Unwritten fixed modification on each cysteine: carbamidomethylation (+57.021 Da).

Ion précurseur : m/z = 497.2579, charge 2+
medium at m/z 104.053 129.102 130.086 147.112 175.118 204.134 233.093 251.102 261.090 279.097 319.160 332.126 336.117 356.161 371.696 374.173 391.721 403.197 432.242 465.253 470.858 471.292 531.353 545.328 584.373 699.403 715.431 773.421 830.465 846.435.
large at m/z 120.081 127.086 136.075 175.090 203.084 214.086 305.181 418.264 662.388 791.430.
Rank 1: AMEMILTGK 0.99
Precursor mass error: -2.2 ppm | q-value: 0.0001 | Residues the ladder does not order: A1-M2
Fragment assignments: 104.05 [imm M], 129.10 [y1-H2O+], 130.09 [y1-NH3+], 147.11 [y1+], 175.09 [a2+], 203.08 [b2+], 204.13 [y2+], 233.09 [internal-ME-CO], 261.09 [internal-ME], 305.18 [y3+], 332.13 [b3+], 356.16 [internal-EMI-H2O], 374.17 [internal-EMI], 418.26 [y4+], 531.35 [y5+], 662.39 [y6+], 773.42 [y7-H2O+], 791.43 [y7+]

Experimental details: Material from Marchantia polymorpha was analysed. Conditions of this sample: run type: fraction series; material: thallus with rhizoids; pooled conditions: Tak-1, Tak-2, Mpfer-1, Mpmri-1; extract: strong cation exchange fractionation; fraction: SCX fraction 5. Cleaved with trypsin. Run on Q Exactive Plus, fragmented with HCD.